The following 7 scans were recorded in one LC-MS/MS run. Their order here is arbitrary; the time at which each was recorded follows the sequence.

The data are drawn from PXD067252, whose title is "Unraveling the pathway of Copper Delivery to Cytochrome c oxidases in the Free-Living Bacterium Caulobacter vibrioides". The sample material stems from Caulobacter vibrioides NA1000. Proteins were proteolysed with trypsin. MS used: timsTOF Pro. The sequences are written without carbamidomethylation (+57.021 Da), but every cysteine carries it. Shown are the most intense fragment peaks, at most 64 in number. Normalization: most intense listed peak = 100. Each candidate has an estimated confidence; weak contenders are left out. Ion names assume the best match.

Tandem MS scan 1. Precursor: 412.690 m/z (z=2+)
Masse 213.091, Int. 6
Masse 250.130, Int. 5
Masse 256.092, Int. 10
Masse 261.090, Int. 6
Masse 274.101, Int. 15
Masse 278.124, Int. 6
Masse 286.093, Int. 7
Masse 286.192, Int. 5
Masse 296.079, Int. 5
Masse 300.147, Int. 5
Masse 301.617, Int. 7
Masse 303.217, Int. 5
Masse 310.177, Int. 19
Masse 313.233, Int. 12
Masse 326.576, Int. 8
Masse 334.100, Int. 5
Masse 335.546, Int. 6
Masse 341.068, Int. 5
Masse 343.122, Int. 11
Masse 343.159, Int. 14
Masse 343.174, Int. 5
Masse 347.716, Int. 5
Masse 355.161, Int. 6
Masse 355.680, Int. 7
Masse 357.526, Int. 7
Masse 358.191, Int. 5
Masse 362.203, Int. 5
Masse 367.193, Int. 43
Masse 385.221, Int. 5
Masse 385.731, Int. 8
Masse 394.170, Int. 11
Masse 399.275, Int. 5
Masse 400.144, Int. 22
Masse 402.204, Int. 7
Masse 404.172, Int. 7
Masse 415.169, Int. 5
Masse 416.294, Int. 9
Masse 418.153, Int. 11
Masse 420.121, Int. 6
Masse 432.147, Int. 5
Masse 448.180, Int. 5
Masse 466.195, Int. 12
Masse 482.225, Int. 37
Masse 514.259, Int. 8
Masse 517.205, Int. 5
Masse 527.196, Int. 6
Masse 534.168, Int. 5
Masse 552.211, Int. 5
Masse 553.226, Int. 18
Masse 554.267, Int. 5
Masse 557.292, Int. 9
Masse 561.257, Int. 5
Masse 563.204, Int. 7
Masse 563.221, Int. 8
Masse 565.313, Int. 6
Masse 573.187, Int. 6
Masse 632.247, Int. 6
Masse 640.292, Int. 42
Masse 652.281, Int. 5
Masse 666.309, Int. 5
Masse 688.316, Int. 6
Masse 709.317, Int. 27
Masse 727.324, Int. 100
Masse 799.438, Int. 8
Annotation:
310.177	y2 +YK
367.193	y3 +G
482.225	y4 +D
640.292	y6 +GT
727.324	y7 +S
343.159	b4
709.317	y7-H2O
355.161	y7-H2O^2
404.172	precursor-NH3^2
256.092	internal-GTD-H2O
274.101	internal-GTD
Candidates, best first:
- PSGTDGYK | confident
tR = 20.8 min

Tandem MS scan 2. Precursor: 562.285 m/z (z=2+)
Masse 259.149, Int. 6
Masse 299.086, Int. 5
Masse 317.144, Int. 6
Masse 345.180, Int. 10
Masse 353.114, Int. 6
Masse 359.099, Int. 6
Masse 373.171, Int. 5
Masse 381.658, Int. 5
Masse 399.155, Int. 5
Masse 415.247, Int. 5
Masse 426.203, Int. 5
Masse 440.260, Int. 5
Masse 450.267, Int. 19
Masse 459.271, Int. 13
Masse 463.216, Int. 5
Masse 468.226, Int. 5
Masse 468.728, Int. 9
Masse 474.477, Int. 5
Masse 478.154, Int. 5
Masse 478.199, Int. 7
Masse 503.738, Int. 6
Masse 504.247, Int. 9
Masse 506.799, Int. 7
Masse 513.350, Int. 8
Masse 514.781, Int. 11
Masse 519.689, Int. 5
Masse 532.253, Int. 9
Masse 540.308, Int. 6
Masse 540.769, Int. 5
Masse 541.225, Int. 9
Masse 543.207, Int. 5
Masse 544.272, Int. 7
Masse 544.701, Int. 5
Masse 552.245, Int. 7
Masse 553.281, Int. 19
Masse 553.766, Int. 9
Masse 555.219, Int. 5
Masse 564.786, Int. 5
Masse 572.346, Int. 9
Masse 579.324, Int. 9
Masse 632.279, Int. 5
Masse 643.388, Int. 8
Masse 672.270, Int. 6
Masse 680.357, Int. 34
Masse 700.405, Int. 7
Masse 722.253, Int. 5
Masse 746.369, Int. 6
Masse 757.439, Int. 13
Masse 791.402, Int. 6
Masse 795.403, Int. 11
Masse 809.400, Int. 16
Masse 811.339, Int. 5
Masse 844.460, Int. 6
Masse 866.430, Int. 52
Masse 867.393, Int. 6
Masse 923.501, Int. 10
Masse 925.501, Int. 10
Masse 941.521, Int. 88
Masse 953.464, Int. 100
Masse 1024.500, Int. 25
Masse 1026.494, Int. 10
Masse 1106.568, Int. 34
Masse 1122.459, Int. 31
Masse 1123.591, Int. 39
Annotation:
450.267	y4
579.324	y5 +E
680.357	y6 +T
809.400	y7 +E
866.430	y8 +G
953.464	y9 +S
1024.500	y10 +A
791.402	y7-H2O
468.226	y9-H2O^2
468.728	y9-NH3^2
503.738	y10-H2O^2
504.247	y10-NH3^2
426.203	b5-H2O
553.281	precursor-H2O^2
553.766	precursor-NH3^2
Candidates, best first:
- VASGETEGFVK | confident
tR = 22.3 min

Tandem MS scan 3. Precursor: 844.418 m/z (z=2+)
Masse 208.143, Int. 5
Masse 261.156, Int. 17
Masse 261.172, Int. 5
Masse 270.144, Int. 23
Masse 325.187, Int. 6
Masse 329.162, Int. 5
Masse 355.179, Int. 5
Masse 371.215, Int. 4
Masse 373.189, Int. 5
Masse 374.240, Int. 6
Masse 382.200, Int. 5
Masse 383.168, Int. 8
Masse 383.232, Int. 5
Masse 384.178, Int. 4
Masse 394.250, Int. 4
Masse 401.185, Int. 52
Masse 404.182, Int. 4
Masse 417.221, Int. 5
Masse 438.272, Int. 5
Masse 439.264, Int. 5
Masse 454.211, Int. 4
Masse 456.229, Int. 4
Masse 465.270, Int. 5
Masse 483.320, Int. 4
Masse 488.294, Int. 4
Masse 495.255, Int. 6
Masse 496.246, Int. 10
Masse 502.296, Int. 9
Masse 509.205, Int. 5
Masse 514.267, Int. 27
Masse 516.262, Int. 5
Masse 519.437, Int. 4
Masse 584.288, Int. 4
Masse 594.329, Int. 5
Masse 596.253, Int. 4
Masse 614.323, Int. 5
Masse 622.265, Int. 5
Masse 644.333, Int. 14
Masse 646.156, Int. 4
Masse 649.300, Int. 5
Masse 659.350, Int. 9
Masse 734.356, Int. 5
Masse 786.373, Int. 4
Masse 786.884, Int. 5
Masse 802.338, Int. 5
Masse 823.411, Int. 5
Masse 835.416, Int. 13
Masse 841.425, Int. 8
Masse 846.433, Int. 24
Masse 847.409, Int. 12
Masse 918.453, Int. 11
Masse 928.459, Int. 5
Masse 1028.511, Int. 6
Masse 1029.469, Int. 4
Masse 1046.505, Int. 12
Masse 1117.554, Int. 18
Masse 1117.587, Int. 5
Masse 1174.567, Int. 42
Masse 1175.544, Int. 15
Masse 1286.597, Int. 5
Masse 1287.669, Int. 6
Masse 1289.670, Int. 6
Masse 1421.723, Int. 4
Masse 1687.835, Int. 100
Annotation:
261.156	y2 +NK
374.240	y3 +L
502.296	y4 +Q
847.409	y7 +SEE
918.453	y8 +A
1046.505	y9 +Q
1117.554	y10 +A
1174.567	y11 +G
1287.669	y12 +I
644.333	y12^2
270.144	b3 +PAT
401.185	b4 +M
514.267	b5 +I
841.425	b9
928.459	b10 +S
614.323	y5-NH3
1028.511	y9-H2O
1029.469	y9-NH3
786.884	y15-H2O^2
383.168	b4-H2O
823.411	b9-H2O
373.189	a4
835.416	precursor-H2O^2
1687.835	precursor
Candidates, best first:
- PATMIGAQASEEQLNK | confident
tR = 27.6 min

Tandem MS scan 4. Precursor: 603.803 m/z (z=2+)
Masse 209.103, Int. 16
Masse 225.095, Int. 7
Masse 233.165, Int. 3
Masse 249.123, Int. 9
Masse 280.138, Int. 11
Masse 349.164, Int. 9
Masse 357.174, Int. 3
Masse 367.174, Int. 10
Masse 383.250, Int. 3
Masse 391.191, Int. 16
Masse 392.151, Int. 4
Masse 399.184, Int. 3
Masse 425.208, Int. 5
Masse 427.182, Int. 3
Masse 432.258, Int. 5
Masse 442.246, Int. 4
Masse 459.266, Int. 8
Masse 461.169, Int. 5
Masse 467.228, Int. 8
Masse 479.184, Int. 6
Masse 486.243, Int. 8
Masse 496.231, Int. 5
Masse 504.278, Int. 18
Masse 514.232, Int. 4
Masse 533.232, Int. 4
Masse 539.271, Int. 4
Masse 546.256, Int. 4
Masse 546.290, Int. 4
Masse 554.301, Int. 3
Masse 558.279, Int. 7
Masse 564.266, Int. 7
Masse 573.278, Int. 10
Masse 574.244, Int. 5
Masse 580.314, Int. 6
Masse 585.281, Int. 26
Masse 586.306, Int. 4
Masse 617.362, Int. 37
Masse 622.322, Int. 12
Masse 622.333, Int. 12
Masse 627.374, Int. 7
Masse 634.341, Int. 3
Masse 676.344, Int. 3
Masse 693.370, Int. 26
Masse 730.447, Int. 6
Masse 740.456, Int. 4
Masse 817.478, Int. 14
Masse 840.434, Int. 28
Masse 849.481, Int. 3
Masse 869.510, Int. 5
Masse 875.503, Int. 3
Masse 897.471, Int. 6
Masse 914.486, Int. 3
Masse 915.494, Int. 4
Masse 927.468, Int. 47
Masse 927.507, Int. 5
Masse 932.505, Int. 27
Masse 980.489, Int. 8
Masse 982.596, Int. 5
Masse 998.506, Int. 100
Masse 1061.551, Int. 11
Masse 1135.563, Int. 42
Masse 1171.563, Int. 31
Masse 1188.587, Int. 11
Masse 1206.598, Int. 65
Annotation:
459.266	y4
622.333	y5 +Y
693.370	y6 +A
840.434	y7 +F
927.468	y8 +S
998.506	y9 +A
1135.563	y10 +H
209.103	b2 +AH
280.138	b3 +A
367.174	b4 +S
514.232	b5 +F
585.281	b6 +A
442.246	y4-NH3
676.344	y6-NH3
980.489	y9-H2O
349.164	b4-H2O
496.231	b5-H2O
486.243	a5
1206.598	precursor
Candidates, best first:
- AHASFAYGLNR | confident
tR = 35.0 min

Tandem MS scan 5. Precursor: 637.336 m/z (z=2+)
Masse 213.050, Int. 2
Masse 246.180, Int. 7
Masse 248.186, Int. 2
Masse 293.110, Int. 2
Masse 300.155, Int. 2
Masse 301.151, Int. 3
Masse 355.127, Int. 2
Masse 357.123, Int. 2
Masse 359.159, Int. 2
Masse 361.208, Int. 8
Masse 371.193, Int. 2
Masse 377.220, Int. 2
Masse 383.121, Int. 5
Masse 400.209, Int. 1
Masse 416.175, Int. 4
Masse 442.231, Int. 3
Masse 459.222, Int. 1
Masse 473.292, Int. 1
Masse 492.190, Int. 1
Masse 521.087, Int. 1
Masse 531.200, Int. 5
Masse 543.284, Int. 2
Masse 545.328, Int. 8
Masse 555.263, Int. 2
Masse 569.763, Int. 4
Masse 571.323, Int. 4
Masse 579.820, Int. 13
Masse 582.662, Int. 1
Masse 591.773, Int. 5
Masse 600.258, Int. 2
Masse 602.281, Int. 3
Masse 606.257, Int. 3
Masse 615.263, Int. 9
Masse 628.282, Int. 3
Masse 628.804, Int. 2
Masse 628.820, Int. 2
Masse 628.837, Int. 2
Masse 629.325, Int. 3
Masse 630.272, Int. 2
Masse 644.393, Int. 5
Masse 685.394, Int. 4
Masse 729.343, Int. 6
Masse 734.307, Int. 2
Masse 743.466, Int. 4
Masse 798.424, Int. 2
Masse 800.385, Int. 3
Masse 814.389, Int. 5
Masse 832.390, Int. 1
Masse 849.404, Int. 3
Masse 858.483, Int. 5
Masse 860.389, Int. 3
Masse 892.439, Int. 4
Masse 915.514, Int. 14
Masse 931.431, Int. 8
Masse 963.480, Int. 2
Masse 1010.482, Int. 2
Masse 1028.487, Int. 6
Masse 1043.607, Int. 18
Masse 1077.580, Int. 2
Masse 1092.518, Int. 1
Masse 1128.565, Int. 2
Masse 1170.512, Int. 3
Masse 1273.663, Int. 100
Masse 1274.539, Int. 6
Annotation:
246.180	y2 +VK
361.208	y3 +D
545.328	y5 +AL
644.393	y6 +V
743.466	y7 +V
858.483	y8 +D
915.514	y9 +G
1043.607	y10 +K
579.820	y11^2 +D
359.159	b3 +N(deam)DK
416.175	b4 +G
531.200	b5 +D
630.272	b6 +V
729.343	b7 +V
800.385	b8 +A
1028.487	b10 +LD
213.050	b2-H2O
1010.482	b10-H2O
628.820	precursor-NH3^2
1273.663	precursor
300.155	internal-ALD
301.151	internal-DKG
371.193	internal-GDVV
Candidates, best first:
- N(deam)DKGDVVALDVK | confident
tR = 28.5 min

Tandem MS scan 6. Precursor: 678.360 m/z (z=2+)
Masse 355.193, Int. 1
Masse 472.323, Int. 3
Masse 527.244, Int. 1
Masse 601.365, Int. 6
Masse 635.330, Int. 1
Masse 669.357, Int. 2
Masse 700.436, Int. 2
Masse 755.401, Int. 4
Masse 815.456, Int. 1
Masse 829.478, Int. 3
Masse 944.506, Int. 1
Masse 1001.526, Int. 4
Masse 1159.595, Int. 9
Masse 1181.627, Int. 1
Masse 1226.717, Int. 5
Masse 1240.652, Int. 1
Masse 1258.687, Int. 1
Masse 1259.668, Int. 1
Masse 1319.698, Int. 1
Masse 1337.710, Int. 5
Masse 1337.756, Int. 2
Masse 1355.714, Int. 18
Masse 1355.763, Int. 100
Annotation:
472.323	y4
601.365	y5 +E
700.436	y6 +V
829.478	y7 +E
944.506	y8 +D
1001.526	y9 +G
1159.595	y11 +GT
355.193	b4
527.244	b6 +GD
1240.652	y12-H2O
669.357	precursor-H2O^2
1355.714	precursor
Candidates, best first:
- PVGTGDEVEAIIR | confident
tR = 37.6 min

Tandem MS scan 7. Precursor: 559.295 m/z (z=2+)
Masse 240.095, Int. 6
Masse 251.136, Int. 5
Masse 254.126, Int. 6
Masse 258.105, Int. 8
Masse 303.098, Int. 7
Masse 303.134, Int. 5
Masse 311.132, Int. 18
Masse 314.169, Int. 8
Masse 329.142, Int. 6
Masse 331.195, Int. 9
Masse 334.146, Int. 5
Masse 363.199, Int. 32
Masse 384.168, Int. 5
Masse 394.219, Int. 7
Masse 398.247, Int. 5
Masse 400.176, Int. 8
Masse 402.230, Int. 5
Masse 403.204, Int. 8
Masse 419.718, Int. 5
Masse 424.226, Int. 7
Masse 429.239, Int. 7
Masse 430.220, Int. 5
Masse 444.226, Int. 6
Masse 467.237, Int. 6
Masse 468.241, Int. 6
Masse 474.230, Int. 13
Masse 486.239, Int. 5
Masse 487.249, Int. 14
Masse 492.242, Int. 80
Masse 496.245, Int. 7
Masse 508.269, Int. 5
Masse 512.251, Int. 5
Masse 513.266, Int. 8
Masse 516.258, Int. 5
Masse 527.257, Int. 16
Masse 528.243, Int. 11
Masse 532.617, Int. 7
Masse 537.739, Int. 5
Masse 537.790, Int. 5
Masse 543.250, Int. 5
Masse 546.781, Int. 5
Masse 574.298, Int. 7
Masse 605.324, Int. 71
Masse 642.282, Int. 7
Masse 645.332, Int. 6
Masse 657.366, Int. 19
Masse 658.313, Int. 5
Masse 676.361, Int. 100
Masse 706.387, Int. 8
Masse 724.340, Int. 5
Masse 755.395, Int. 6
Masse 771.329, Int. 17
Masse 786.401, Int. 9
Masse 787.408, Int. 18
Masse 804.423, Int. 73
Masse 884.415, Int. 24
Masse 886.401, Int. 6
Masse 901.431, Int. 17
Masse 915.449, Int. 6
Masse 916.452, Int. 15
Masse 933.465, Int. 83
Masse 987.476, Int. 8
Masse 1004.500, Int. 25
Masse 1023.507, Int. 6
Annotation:
363.199	y3 +TSR
492.242	y4 +E
605.324	y5 +L
676.361	y6 +A
804.423	y7 +Q
933.465	y8 +E
467.237	y8^2
1004.500	y9 +A
314.169	b3 +LAE
513.266	b5 +QA
755.395	b7 +LE
474.230	y4-H2O
915.449	y8-H2O
987.476	y9-NH3
496.245	b5-NH3
Candidates, best first:
- LAEQALETSR | confident
tR = 21.6 min